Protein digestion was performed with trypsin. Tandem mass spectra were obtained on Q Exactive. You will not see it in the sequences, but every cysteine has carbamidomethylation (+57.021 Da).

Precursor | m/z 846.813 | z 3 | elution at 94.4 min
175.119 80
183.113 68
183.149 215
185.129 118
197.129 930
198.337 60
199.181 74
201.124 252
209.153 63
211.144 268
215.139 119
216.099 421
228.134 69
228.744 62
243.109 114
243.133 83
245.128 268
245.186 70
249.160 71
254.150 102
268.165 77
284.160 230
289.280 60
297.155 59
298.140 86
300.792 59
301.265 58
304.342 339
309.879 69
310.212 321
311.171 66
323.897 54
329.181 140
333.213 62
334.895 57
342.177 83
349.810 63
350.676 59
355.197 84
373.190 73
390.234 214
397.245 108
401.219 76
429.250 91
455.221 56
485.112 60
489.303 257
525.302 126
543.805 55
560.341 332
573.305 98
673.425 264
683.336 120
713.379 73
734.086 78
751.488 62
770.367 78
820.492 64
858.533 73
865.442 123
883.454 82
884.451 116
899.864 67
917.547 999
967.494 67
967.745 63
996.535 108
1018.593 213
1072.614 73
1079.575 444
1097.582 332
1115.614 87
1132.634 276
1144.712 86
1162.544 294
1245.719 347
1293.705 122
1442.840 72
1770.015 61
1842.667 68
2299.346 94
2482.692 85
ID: LPVSPTSNSLTPVINTPFIAVGSVK (near certain)
Modified residues: none
Formula: C116H192N28O35
Explained intensity: 67%
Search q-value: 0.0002
Order taken from the database: L1-P2, P5-S9, P12-V13, S23-K25
Peaks accounted for: 917.547 [y9] | 197.129 [int PV] | 1079.575 [b11-H2O] | 216.099 [int NT] | 1245.719 [y12] | 560.341 [y6] | 1097.582 [b11] | 310.212 [b3] | 1132.634 [y11] | 211.144 [b2] | 245.128 [int PF] | 673.425 [y7] | 489.303 [y5] | 201.124 [int SL] | 284.160 [int PVS] | 183.149 [a2] | 390.234 [y4] | 1018.593 [y10] | 329.181 [int INT] | 525.302 [int PVINT] | 865.442 [b9-H2O] | 1293.705 [b13] | 215.139 [int LT] | 185.129 [int IA] | 397.245 [b4] | 996.535 [b10] | 429.250 [int PFIA] | 1115.614 [y11-NH3] | 883.454 [b9] | 228.134 [int IN] | 183.113 [int SL-H2O] | 311.171 [int INT-H2O] | 820.492 [y8] | 333.213 [y3]